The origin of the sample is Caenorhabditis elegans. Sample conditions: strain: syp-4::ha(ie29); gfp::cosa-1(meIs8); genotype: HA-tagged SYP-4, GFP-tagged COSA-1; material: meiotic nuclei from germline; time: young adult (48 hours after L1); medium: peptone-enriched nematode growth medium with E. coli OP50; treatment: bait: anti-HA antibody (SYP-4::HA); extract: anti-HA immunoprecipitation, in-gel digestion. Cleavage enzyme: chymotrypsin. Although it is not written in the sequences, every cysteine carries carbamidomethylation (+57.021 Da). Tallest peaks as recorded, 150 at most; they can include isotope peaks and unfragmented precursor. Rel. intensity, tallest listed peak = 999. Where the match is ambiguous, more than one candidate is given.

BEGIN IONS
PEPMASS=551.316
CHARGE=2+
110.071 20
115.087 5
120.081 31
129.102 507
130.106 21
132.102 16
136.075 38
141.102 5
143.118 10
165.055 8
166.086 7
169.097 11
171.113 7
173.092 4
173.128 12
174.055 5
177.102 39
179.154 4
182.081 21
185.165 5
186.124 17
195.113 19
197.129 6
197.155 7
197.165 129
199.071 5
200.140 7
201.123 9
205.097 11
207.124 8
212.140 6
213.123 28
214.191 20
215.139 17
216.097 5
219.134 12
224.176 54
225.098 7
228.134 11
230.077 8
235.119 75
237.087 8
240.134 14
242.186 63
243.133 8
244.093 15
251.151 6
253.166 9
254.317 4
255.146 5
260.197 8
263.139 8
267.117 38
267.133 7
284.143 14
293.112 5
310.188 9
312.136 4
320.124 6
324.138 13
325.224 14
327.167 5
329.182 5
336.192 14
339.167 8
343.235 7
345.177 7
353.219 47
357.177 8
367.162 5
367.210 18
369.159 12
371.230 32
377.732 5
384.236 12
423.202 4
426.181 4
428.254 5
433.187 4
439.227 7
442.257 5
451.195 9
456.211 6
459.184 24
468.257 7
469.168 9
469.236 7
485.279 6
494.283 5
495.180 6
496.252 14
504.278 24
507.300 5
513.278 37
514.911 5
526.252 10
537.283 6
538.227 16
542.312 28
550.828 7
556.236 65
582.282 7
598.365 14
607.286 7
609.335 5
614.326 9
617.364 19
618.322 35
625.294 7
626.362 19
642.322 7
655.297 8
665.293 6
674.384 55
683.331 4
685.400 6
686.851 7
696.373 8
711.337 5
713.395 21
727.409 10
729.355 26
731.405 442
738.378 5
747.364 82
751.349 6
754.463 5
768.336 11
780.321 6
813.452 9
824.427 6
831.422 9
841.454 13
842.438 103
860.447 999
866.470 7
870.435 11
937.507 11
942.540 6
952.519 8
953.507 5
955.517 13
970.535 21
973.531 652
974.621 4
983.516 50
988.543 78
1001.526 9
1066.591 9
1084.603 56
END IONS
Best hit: KLEGGLRESL [99%]
Modified residues: none
Elemental formula: C47H84N14O16
Intensity explained: 56%
Cleavages seen: 9 of 9
Source protein: NADP-dependent oxidoreductase domain-containing protein (C07D8.6, P91020)
Protein positions: 91-100
Taxon: Caenorhabditis elegans
Precursor neutral mass: 1100.617 Da
Termini: one end was not made by the enzyme
Fragment annotation: y1 (132.102); internal GL-CO (143.118); internal GL (171.113); y2-H2O (201.123); a2 (214.191); internal LE-CO (215.139); y2 (219.134); b2-H2O (224.176); internal GGL (228.134); b2 (242.186); internal LE (243.133); internal EGG (244.093); y6-NH3++ (329.182); a3 (343.235); b3-H2O (353.219); internal LEGG (357.177); b3 (371.230); b7++ (377.732); internal GGLR (384.236); b4 (428.254); b8++ (442.257); y4 (504.278); prec-H2O++ (542.312); y5 (617.364); y6 (674.384); y7-H2O (713.395); y7 (731.405); b7 (754.463); y8-H2O (842.438); y8 (860.447); b8-NH3 (866.470); a9 (942.540); b9-H2O (952.519); b9-NH3 (953.507); y9-H2O (955.517); b9 (970.535); y9 (973.531)